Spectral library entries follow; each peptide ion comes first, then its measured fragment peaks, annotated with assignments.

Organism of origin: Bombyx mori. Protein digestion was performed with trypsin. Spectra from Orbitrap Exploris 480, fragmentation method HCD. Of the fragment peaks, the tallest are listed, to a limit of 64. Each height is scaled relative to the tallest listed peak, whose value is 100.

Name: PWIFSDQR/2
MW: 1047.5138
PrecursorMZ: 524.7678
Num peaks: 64
110.072 4
112.088 2 imm. R-NH3
115.087 2
116.072 2
120.082 17 imm. F
125.072 67
128.108 7
129.103 3
130.066 4
130.087 2
132.082 2
133.062 2
136.077 10
147.114 3
155.082 4
158.094 3 y1-NH3+
159.093 28 imm. W
169.135 3
170.061 4
175.121 15 y1+
187.088 4
200.145 1
217.138 3
223.182 1
233.166 3 int. IF-CO
241.193 2
244.095 2 int. DQ
251.179 2
255.151 4
256.146 70 a2+
261.161 3 int. IF
267.159 1
268.139 3
269.125 3
272.177 13 int. WI-CO
283.145 2
284.141 79 b2+
285.141 10
286.153 11 y2-NH3+
300.173 4 int. WI
301.188 1
303.180 100 y2+
331.127 2 int. SDQ
384.153 1
397.226 7 b3+
401.180 3 y3-NH3+
418.207 2 y3+
463.220 1 int. IFSD
471.185 1
478.198 1 int. FSDQ
488.214 4 y4-NH3+
505.240 13 y4+
520.318 2
634.299 2 y5-H2O+
635.278 5 y5-NH3+
647.359 2
652.310 62 y5+
718.391 1
747.383 3 y6-H2O+
748.373 4 y6-NH3+
765.394 92 y6+
782.392 2
934.449 2 y7-NH3+
951.475 47 y7+
Estimated probability: 0.99

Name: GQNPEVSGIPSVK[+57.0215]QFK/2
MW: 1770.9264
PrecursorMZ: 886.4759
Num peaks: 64
169.062 15 b2-NH3+
169.098 4
186.089 40 b2+
186.125 5
195.078 4
199.109 9
200.104 3
212.104 13
226.084 4
227.104 31
266.152 3
283.105 12 b3-NH3+
292.168 3
294.183 5 y2+
297.157 8
297.195 3
298.179 3 int. IPS
300.132 16 b3+
315.205 4
324.120 4
326.173 18 int. PEV
341.147 13 int. NPE
350.152 5
395.194 3
405.220 5 y3-NH3+
413.204 4 int. PEVS
422.247 4 y3+
426.239 3
440.213 4
469.282 10 int. PSVK[+57.0215]
470.214 6
483.240 3
509.202 7 b5-NH3+
526.228 4 b5+
555.318 5
583.313 7 int. PEVSGI
597.341 9 int. PSVK[+57.0215]Q
607.363 15 y4+
608.268 5 b6-NH3+
609.260 4
625.298 7 b6+
706.432 5 y5+
737.416 10
744.410 6 int. PSVK[+57.0215]QF
745.413 6
794.457 4
854.471 3
855.484 4
869.397 6
872.511 3 y7-H2O+
873.504 5
890.516 75 y7+
891.518 100
1003.598 4 y8+
1004.609 6
1060.626 11 y9+
1061.626 22
1147.659 23 y10+
1148.659 49
1246.729 7 y11+
1247.726 20
1376.768 5
1472.832 5 y13+
1473.825 23
Estimated probability: 0.90